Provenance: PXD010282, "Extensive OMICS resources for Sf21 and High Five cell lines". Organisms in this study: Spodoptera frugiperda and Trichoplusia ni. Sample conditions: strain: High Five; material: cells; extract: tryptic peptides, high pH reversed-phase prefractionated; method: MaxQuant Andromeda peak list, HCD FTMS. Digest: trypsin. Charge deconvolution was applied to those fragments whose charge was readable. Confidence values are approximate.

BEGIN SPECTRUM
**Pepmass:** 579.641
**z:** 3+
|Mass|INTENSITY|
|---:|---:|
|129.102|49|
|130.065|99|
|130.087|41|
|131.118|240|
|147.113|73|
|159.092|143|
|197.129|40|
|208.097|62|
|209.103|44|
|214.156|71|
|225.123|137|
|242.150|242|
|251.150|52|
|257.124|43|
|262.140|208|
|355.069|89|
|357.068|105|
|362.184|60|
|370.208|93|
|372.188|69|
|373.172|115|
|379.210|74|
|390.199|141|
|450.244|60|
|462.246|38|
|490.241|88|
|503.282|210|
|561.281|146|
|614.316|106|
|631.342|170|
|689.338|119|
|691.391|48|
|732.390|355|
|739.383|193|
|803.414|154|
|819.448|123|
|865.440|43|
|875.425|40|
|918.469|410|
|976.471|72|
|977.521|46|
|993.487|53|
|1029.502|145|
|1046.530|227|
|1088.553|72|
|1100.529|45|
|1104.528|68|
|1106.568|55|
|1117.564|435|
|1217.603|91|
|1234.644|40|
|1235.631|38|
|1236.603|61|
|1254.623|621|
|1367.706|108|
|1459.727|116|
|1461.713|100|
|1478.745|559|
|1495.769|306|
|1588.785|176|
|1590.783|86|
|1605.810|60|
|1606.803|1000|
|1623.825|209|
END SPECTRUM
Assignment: LQQLHAQWTQLQDK
Assignment confidence: 99%
Modified residues: none | Calculated mass: 1735.9006 Da | Matched intensity: 79% | Bond coverage: 13 of 13 | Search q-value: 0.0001 | Residues whose order the peaks leave open: none
Marked peaks: 147.113 = y1+; 262.140 = y2+; 390.199 = y3+; 503.282 = y4+; 631.342 = y5+; 732.390 = y6+; 918.469 = y7+; 1046.530 = y8+; 1117.564 = y9+; 1254.623 = y10+; 1367.706 = y11+; 1495.769 = y12+; 1623.825 = y13+; 242.150 = b2+; 370.208 = b3+; 691.391 = b6+; 819.448 = b7+; 1106.568 = b9+; 1234.644 = b10+; 129.102 = y1-H2O+; 130.087 = y1-NH3+; 372.188 = y3-H2O+; 373.172 = y3-NH3+; 614.316 = y5-NH3+; 1029.502 = y8-NH3+; 1100.529 = y9-NH3+; 1236.603 = y10-H2O+; 1478.745 = y12-NH3+; 739.383 = y12-H2O++; 1605.810 = y13-H2O+; 1606.803 = y13-NH3+; 803.414 = y13-H2O++; 225.123 = b2-NH3+; 1217.603 = b10-NH3+; 214.156 = a2+; 209.103 = int HA; 251.150 = int LH; 257.124 = int QQ; 379.210 = int QLH; 450.244 = int QLHA; 159.092 = W immonium